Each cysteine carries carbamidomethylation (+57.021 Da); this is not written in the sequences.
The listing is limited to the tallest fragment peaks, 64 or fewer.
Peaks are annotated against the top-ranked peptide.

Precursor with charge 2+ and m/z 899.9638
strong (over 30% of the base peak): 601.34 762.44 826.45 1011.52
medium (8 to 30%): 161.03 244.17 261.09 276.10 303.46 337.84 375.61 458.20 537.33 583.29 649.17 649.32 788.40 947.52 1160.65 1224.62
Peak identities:
244.17,y2
601.34,y5
826.45,y8
788.40,b8
1160.65,y12-CH4SO
276.10,internal AGM(+15.99)
583.29,internal PGAPM(+15.99)L
First choice: SIAGM(+15.99)VNVGQPGAPM(+15.99)LPK
Confidence: 0.90
PTMs: oxidation on M5 and oxidation on M15
Chemical formula: C77H131N21O24S2
Theoretical neutral mass: 1797.9117 Da
Share of listed intensity explained: 49%
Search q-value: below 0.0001
From protein: Malate dehydrogenase (BATR1942_12745, A0ABM5M063)
Location: 498-515
Order not fixed by the main ion series: S1-V8, G9-Q10, P11-A13, P14-L16, P17-K18

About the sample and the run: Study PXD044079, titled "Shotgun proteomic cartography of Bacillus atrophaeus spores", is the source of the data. Organism(s): Bacillus atrophaeus ATCC 9372. For digestion, trypsin was used. Spectra from Q Exactive HF.